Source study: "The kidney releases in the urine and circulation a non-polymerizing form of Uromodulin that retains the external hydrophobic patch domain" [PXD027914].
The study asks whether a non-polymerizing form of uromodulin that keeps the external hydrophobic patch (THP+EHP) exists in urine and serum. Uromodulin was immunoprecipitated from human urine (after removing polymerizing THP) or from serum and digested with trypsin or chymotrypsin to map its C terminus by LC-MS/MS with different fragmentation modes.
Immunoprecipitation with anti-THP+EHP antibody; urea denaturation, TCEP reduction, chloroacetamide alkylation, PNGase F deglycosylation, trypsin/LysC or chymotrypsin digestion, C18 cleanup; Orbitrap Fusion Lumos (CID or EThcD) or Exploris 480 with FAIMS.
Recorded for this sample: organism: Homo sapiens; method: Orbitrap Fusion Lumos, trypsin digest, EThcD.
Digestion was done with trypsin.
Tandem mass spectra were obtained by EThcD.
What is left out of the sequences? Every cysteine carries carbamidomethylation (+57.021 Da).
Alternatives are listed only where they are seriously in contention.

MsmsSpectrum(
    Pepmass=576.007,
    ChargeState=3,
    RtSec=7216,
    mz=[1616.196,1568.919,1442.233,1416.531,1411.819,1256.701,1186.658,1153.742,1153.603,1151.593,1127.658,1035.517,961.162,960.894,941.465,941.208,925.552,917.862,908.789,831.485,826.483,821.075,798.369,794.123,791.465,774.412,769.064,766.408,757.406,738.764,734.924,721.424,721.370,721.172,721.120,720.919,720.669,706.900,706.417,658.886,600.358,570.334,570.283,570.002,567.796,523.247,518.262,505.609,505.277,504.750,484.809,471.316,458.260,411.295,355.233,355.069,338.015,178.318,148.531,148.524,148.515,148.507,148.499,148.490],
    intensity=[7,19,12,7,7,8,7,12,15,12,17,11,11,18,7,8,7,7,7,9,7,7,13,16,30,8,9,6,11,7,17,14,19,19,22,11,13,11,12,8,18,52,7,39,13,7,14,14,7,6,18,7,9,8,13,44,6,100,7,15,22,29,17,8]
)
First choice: QLGILGLGAVGMEIAKR - high, 90%
Chemical formula: C76H136N22O21S; Calculated monoisotopic mass: 1724.9971 Da; Bond coverage: 6 of 16
Peak assignments: z4 (471.316), p-H2O 3+ (570.002), p-NH3 3+ (570.334), z5 (600.358), z14 2+ (706.417), z15 2+ (734.924), z16 2+ (791.465), c12 (1127.658), z12+H (1186.658), c13 (1256.701), z14 (1411.819), c16 (1568.919)